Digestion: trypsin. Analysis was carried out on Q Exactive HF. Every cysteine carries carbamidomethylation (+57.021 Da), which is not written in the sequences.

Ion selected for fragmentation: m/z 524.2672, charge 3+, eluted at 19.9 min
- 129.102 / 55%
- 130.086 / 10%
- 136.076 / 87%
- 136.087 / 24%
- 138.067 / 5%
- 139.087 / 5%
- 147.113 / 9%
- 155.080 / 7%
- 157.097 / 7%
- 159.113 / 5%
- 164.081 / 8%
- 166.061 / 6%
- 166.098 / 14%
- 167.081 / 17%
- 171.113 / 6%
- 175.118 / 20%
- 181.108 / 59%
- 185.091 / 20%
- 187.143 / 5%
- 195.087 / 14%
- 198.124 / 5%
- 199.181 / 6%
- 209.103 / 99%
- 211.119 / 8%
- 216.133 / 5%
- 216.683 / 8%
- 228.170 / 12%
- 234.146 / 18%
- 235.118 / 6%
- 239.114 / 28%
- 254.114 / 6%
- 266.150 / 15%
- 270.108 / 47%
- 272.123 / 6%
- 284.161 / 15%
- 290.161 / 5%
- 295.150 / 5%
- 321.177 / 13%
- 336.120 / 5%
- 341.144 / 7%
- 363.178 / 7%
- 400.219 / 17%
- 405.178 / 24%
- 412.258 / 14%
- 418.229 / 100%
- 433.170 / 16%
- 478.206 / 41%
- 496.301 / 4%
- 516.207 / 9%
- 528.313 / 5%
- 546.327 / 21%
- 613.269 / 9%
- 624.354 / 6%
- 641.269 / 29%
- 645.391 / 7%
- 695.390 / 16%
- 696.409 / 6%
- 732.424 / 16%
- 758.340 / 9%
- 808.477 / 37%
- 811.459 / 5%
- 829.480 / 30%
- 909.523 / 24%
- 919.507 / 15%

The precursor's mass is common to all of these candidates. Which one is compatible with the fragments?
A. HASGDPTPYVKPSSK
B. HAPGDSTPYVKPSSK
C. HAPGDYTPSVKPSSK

C (HAPGDYTPSVKPSSK). The b and y ion matches total 7 for A, 9 for B and 12 for C.

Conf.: 99%
Labelled peaks: {"y1-H2O": 129.10, "y1-NH3": 130.09, "Imm-Y": 136.08, "y1": 147.11, "internal-PG": 155.08, "internal-PS-CO": 157.10, "internal-PS-H2O": 167.08, "a2": 181.11, "internal-PS": 185.09, "b2": 209.10, "y2-H2O": 216.13, "internal-VK": 228.17, "y2": 234.15, "internal-PSS-H2O": 254.11, "internal-PSV-H2O": 266.15, "internal-PGD": 270.11, "internal-PSS": 272.12, "internal-PSV": 284.16, "y3": 321.18, "internal-GDY": 336.12, "internal-APGD": 341.14, "b4": 363.18, "y4-H2O": 400.22, "internal-PSVK": 412.26, "y4": 418.23, "internal-PGDY": 433.17, "b5": 478.21, "y5-H2O": 528.31, "y5": 546.33, "a6": 613.27, "b6": 641.27, "y6": 645.39, "y7": 732.42, "y8-H2O": 811.46, "y8": 829.48}
Apparently also in the isolation window: HTLAQALHR, 2+, precursor 523.80. Ions: y1 175.12, b2 239.11, y4 496.30, y5 624.35, y7 808.48, y8 909.52